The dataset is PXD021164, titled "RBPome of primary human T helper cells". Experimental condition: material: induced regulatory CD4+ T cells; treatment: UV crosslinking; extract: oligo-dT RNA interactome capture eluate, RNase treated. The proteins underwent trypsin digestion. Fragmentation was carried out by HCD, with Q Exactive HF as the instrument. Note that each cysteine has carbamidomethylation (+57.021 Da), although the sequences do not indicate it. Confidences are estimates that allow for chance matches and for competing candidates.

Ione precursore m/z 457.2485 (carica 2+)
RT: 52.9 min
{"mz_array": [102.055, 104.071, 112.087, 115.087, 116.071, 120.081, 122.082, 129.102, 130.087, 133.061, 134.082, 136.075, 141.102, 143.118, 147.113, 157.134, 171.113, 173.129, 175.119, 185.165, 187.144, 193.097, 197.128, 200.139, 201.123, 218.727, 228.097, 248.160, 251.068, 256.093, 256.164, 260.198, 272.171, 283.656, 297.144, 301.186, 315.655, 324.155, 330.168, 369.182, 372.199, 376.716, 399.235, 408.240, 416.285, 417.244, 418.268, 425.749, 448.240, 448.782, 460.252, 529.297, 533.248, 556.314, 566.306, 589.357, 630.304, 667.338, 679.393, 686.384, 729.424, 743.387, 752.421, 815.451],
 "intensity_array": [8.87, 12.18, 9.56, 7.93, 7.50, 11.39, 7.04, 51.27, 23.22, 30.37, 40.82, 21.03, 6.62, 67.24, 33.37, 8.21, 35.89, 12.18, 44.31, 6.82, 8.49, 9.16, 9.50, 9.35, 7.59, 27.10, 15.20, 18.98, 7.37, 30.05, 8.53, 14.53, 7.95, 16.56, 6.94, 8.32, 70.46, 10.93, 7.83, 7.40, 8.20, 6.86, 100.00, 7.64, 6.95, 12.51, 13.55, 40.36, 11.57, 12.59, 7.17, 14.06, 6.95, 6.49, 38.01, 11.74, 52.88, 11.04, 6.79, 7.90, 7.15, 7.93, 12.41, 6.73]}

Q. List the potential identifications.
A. GILPM(ox)NPR
Chance of being right: 0.99

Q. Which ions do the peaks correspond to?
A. 175.119 y1 +R; 272.171 y2 +P; 533.248 y4 +M(ox)N; 630.304 y5 +P; 315.655 y5++; 743.387 y6 +L; 372.199 y6++; 171.113 b2 +GI; 566.306 y5-CH4SO; 283.656 y5-CH4SO++; 679.393 y6-CH4SO; 143.118 a2; 448.240 parent-H2O++; 112.087 immonium R-NH3

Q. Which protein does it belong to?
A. CCR4-NOT transcription complex subunit 2 (CNOT2, Q9NZN8), residues 130 to 137.

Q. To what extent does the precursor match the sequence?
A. We calculate m/z 457.2498, so the error is -2.9 ppm.

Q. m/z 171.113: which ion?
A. The peak at m/z 171.113 is assigned to b2, which represents the first 2 residues (GI), charge 1+.

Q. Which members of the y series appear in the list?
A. y1, y2, y4, y5 and y6.